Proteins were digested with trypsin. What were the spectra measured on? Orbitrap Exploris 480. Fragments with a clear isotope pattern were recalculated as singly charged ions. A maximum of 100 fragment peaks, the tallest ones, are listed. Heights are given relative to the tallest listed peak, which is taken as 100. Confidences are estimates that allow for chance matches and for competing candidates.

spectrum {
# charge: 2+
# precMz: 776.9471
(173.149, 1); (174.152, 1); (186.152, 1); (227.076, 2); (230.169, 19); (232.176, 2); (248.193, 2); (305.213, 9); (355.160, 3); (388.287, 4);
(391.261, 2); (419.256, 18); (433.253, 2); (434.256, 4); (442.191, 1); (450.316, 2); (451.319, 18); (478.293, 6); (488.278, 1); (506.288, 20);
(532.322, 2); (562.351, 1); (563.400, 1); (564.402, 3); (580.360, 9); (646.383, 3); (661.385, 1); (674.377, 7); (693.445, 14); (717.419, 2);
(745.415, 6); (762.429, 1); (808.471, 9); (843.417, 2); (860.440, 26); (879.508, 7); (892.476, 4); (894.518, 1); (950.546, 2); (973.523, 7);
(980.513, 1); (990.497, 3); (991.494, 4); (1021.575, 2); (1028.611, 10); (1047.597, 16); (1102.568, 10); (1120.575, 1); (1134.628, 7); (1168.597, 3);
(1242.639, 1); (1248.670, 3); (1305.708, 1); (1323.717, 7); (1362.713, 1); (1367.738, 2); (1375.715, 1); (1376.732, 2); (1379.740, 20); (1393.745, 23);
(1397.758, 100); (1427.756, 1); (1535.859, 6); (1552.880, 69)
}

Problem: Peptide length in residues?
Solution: Residue count: 9.

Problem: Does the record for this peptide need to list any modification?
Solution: Yes, namely a TMTpro tag on the N-terminus and a TMTpro tag on K9.

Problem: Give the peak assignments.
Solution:
ion	m/z
intact tag	305.213
int PAAD	355.160
a1	391.261
b1	419.256
y1	451.319
a2	478.293
b2-18	488.278
b2	506.288
y2-18	562.351
y2	580.360
a4	646.383
b4	674.377
y3	693.445
a5	717.419
b5	745.415
y4	808.471
b6-17	843.417
b6	860.440
y5	879.508
y6	950.546
b7	973.523
y7	1047.597
b8	1102.568
y8	1134.628
parent	1552.880

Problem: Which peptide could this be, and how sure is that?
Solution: (+304.21)-NSPAADIEK(+304.21)
Conf.: confident

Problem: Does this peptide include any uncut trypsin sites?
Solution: No site was missed.